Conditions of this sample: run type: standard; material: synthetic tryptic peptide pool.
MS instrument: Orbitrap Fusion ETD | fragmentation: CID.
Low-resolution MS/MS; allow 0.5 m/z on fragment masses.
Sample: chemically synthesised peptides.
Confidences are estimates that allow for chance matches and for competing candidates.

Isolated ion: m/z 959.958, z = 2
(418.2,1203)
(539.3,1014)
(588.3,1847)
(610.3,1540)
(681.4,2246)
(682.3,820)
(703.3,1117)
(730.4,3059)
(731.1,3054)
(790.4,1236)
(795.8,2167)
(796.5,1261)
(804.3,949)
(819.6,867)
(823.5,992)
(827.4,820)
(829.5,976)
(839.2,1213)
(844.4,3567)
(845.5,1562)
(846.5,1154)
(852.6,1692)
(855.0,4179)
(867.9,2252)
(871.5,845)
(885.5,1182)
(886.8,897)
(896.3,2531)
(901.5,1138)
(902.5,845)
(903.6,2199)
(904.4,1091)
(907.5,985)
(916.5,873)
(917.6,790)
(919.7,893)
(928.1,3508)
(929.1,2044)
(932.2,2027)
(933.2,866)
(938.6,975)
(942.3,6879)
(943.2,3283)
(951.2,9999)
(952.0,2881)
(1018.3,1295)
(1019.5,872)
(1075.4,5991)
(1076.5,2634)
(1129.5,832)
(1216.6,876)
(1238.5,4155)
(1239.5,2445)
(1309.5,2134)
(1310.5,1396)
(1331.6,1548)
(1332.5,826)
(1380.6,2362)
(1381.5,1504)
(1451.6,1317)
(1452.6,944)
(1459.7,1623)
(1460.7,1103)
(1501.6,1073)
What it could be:
  PIAWAAAYGNNSDGIENR (high, 99%)
Calculated monoisotopic mass: 1917.8969 Da
Cleavages seen: 13 of 17
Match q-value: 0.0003
Residues the ladder does not order: P1-I2, G14-I15, E16-R18
Assigned peaks: 951.2 [prec-H2O^2+]; 1075.4 [y10]; 855.0 [y16^2+]; 1238.5 [y11]; 844.4 [b8]; 1076.5 [y10 iso1]; 1239.5 [y11 iso1]; 1380.6 [y13]; 681.4 [b7]; 1309.5 [y12]; 588.3 [y5]; 845.5 [b8 iso1]; 1331.6 [b13]; 610.3 [b6]; 1381.5 [y13 iso1]; 1310.5 [y12 iso1]; 1451.6 [y14]; 1018.3 [y9]; 790.4 [y7]; 418.2 [y3]; 901.5 [b9]; 703.3 [y6]; 904.4 [y8]; 1501.6 [b15]; 539.3 [b5]; 1452.6 [y14 iso1]; 1216.6 [b12]; 1019.5 [y9 iso1]; 819.6 [y15^2+]; 902.5 [b9 iso1]; 1129.5 [b11]; 1332.5 [b13 iso1]; 682.3 [b7 iso1]